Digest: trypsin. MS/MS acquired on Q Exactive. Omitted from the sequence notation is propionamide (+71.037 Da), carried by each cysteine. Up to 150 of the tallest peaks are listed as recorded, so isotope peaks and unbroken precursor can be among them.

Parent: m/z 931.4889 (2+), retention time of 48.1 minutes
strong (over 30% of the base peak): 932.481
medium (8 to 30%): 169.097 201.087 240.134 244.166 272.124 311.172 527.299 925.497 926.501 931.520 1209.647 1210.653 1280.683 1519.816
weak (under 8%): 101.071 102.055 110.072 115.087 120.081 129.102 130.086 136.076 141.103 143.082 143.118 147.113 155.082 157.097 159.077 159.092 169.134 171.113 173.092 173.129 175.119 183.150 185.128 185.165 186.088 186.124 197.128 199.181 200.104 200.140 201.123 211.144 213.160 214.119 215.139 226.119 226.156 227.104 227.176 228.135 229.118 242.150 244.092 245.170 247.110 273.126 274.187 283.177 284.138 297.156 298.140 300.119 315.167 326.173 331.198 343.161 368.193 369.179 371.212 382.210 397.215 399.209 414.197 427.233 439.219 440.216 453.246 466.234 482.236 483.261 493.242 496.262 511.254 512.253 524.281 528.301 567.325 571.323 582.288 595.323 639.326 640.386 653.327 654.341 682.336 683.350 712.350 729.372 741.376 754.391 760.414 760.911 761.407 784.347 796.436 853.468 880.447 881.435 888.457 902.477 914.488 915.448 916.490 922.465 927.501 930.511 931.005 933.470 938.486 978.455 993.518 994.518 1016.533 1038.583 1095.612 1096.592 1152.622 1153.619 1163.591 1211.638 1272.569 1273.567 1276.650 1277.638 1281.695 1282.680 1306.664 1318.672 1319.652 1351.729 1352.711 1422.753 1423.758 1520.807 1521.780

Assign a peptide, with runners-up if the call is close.
AEAAPAAAGGGLPGMLPWPK
Estimated confidence: confident, 99%

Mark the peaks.
102.055: Imm-E | 115.087: int AA-CO | 129.102: y1-H2O | 130.086: y1-NH3 | 141.103: int AP-CO | 143.082: int AA | 143.118: int GL-CO | 147.113: y1 | 155.082: int PG | 159.092: Imm-W | 169.097: int AP | 171.113: int GL | 173.092: a2 | 183.150: int LP-CO | 186.088: int AGG | 200.104: int AAG | 201.087: b2 | 211.144: int LP | 214.119: int AAA | 226.156: y2-H2O | 228.135: int GGL | 240.134: int AAP | 244.166: y2 | 245.170: y2 isotope | 272.124: b3 | 273.126: b3 isotope | 284.138: int PW | 311.172: int AAPA | 315.167: a4 | 343.161: b4 | 368.193: int PAAAG | 369.179: int EAAP | 399.209: int LPGM | 440.216: b5 | 483.261: a6 | 493.242: b6-H2O | 496.262: int PGMLP | 511.254: b6 | 512.253: b6 isotope | 527.299: y4 | 528.301: y4 isotope | 582.288: b7 | 640.386: y5 | 653.327: b8 | 682.336: int PGMLPW | 754.391: y6-NH3 | 760.414: y16++ | 760.911: y16++ isotope | 761.407: y16++ 2nd isotope | 925.497: y8 | 926.501: y8 isotope | 927.501: y8 2nd isotope | 1038.583: y9 | 1095.612: y10 | 1152.622: y11 | 1153.619: y11 isotope | 1209.647: y12 | 1210.653: y12 isotope | 1280.683: y13 | 1281.695: y13 isotope | 1351.729: y14 | 1422.753: y15 | 1423.758: y15 isotope | 1519.816: y16 | 1520.807: y16 isotope

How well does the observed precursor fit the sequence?
theoretical_mz=931.4851; error=+4.1 ppm.

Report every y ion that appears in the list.
y1, y2, y4, y5, y8, y9, y10, y11, y12, y13, y14, y15 and y16.

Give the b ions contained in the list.
b2, b3, b4, b5, b6, b7 and b8.